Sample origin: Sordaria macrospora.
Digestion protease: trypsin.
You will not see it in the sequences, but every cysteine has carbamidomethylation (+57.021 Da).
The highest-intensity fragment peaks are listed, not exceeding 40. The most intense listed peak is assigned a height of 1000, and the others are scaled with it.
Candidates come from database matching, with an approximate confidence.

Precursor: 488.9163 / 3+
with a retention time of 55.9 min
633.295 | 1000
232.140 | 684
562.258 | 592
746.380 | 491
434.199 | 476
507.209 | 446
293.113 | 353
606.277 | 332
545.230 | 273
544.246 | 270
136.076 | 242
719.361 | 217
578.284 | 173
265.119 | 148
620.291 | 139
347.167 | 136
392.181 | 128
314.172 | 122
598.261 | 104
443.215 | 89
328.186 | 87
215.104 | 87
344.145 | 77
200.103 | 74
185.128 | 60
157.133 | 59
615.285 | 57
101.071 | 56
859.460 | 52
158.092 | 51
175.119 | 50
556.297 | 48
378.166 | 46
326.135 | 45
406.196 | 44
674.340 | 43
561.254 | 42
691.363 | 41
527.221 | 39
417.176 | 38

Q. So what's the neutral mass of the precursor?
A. Take the m/z, subtract 1.00728, multiply what remains by 3, and you get 1463.727 Da.

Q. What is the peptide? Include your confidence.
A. YEVDVILAQSDGR
Probability: 0.99
Other possibilities: -

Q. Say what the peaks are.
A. 175.119 (y1), 232.140 (y2), 347.167 (y3), 434.199 (y4), 562.258 (y5), 633.295 (y6), 746.380 (y7), 859.460 (y8), 293.113 (b2), 392.181 (b3), 507.209 (b4), 606.277 (b5), 719.361 (b6), 158.092 (y1-17), 417.176 (y4-17), 544.246 (y5-18), 545.230 (y5-17), 615.285 (y6-18), 265.119 (a2), 578.284 (a5), 691.363 (a6), 157.133 (int LA-28), 185.128 (int LA), 200.103 (int AQ), 215.104 (int VD), 314.172 (int VDV), 326.135 (int EVD-18), 328.186 (int DVI), 344.145 (int EVD), 443.215 (int EVDV), 101.071 (imm. Q), 136.076 (imm. Y)

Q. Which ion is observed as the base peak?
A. At m/z 633.295 the ion is y6, which denotes the last 6 residues (AQSDGR), charge 1+.

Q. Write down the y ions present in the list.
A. y1, y2, y3, y4, y5, y6, y7 and y8.

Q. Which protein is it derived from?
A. Amidase domain-containing protein (SMACR_07005, A0A8S8ZT19), residues 505 to 517.